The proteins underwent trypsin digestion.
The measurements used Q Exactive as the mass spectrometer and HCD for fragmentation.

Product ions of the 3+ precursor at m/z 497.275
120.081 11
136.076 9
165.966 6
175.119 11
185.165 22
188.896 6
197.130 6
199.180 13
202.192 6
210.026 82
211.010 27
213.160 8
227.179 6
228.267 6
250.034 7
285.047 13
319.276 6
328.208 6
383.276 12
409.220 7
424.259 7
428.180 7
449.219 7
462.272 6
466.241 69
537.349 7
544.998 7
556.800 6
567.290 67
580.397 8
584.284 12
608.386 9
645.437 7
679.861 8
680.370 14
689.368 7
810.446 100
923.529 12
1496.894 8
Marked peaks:
ion	m/z
y1 +R	175.119
y3 +SF	409.220
y4 +G	466.241
y5 +T	567.290
y6 +L	680.370
b2 +LL	227.179
b3 +R	383.276
b5 +PG	537.349
b6 +A	608.386
b8 +SD	810.446
b9 +L	923.529
b9 2+	462.272
y4-NH3	449.219
y13-H2O 2+	679.861
a2	199.180
a6	580.397
internal-PGASD	428.180
imm(F)	120.081
Rank 1: LLRPGASDLTGSFR
Confidence: 99%
Chemical formula: C65H108N20O20 | Explained intensity: 59% | Species: Homo sapiens | Observed mass: 1488.803 Da | Specificity: one end was not made by the enzyme | Residues whose order the peaks leave open: P4-G5, S7-D8, S12-F13